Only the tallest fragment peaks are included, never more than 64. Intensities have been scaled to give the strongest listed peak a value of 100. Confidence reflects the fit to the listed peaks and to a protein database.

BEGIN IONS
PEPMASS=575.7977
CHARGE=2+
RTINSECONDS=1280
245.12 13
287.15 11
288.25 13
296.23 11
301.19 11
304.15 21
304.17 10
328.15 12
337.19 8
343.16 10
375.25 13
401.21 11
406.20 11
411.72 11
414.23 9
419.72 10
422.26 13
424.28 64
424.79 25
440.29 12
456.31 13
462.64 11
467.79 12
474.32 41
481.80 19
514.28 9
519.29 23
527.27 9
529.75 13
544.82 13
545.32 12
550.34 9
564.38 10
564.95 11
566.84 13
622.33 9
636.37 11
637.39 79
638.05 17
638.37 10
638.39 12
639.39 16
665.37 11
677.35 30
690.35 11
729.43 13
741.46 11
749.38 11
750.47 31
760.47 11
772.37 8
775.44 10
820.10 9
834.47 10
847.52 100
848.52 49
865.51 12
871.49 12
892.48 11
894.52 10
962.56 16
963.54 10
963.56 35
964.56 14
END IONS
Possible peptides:
1. TSDPLYWLR, probability 99%
Formula: C54H79N13O15
Error: -0.9 ppm
Explained intensity: 47%
Protein: Protein transport protein SEC61 (SEC61, P32915)
Protein positions: 59-67
Observed mass: 1149.581 Da
Residues the ladder does not order: T1-S2, L8-R9
Interpreted peaks: y(2)+ 288.25; y(3)+ 474.32; y(4)+ 637.39; y(5)+ 750.47; y(6)+ 847.52; y(6)++ 424.28; y(7)+ 962.56; y(7)++ 481.80; b(3)+ 304.15; b(4)+ 401.21; b(5)+ 514.28; b(6)+ 677.35; y(3)-H2O+ 456.31; parent-H2O++ 566.84; y(6)+ M+1 848.52; y(7)+ M+1 963.54

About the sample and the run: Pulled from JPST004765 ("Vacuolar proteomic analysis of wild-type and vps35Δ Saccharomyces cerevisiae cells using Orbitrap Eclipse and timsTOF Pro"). Origin (species): Saccharomyces cerevisiae. Conditions of this sample: strain: BY4741; material: isolated vacuoles; genotype: wild type; time: stationary phase. The protein sample was treated with trypsin for digestion. Fragment tolerance: 0.5 m/z.